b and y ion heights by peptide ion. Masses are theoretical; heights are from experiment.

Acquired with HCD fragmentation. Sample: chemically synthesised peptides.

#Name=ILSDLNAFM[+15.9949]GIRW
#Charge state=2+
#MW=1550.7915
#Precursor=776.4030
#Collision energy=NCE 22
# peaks
361.1983: 100 <y2>
227.1754: 96 <b2>
1325.6307: 82 <y11>
1010.4877: 60 <y8>
674.3581: 56 <b12++>
825.4076: 55 <y6>
429.2344: 50 <b4>
663.3190: 47 <y11++>
531.3038: 44 <y4>
896.4447: 39 <y7>
678.3392: 33 <y5>
542.3184: 29 <b5>
719.8610: 28 <y12++>
314.2074: 20 <b3>
727.3985: 18 <b7>
1191.6078: 17 <b11>
656.3614: 16 <b6>
1238.5986: 16 <y10>
1123.5717: 15 <y9>
205.0972: 8 <y1>
1021.5023: 7 <b9>
874.4669: 6 <b8>
474.2823: 5 <y3>
562.2895: 5 <y9++>
1078.5238: 4 <b10>
1438.7147: 4 <y12>
505.7475: 2 <y8++>
619.8030: 2 <y10++>
1347.7090: 2 <b12>

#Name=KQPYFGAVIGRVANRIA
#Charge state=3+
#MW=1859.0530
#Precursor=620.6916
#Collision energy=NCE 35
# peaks
802.4570: 100 <y15++>
672.3989: 11 <y13++>
598.8647: 8 <y12++>
753.9306: 7 <y14++>
257.1608: 5 <b2>
866.4863: 5 <y16++>
609.3431: 3 <b11++>
534.8354: 1 <y10++>
570.3540: 1 <y11++>

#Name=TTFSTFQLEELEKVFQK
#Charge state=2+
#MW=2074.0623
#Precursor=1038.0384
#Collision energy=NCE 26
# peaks
1149.6150: 100 <y9>
936.9907: 96 <y15++>
863.4565: 94 <y14++>
1262.6991: 81 <y10>
422.2398: 78 <y3>
1390.7577: 67 <y11>
1537.8260: 60 <y12>
1653.8370: 51 <b14>
1020.5724: 41 <y8>
819.9405: 38 <y13++>
275.1714: 36 <y2>
1800.9054: 36 <b15>
987.5146: 30 <y16++>
1638.8738: 29 <y13>
649.4032: 28 <y5>
891.5298: 28 <y7>
521.3082: 25 <y4>
769.4167: 25 <y12++>
778.4457: 25 <y6>
964.9857: 23 <b16++>
1725.9058: 21 <y14>
203.1026: 18 <b2>
147.1128: 16 <y1>
813.3777: 16 <b7>
685.3192: 15 <b6>
926.4618: 15 <b8>
1184.5470: 15 <b10>